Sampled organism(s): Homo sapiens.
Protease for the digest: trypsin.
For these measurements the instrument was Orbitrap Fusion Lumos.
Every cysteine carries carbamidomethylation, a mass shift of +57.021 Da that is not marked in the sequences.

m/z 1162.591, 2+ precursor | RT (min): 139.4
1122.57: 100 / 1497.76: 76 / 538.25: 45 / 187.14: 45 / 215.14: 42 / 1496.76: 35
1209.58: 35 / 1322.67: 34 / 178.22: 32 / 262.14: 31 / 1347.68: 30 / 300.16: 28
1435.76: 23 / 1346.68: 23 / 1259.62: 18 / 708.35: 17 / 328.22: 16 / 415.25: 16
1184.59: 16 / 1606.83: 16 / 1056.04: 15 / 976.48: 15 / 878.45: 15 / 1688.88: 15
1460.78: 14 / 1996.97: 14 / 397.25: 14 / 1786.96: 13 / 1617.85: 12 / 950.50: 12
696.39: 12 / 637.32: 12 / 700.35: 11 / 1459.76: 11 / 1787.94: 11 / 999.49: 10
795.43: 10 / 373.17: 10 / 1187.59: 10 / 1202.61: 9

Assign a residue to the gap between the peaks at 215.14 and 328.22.
It works out to 113.08, which fits leucine or isoleucine (L/I) (residue mass 113.08).

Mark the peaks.
262.14 is y2 +DK; 538.25 is y4 +FE; 637.32 is y5 +V; 708.35 is y6 +A; 878.45 is y8 +GI; 1122.57 is y10 +PF; 1259.62 is y11 +H; 1346.68 is y12 +S; 1459.76 is y13 +L; 1606.83 is y14 +F; 1996.97 is y18; 215.14 is b2 +TL; 328.22 is b3 +I; 1202.61 is b11; 1786.96 is b17; 373.17 is y3-18; 397.25 is b4-18; 700.35 is b7-18; 1184.59 is b11-18; 187.14 is a2; 1347.68 is y12 isotope

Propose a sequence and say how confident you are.
* TLISSTDFLSHPFGIAVFEDK, confident, 99%
Likely co-fragmented peptide: GLQDFDTLLLSGDGNTLYVGAR, 2+, precursor 1163.09. Ions: 950.50 is y9; 1209.58 is y12; 1322.67 is y13; 1435.76 is y14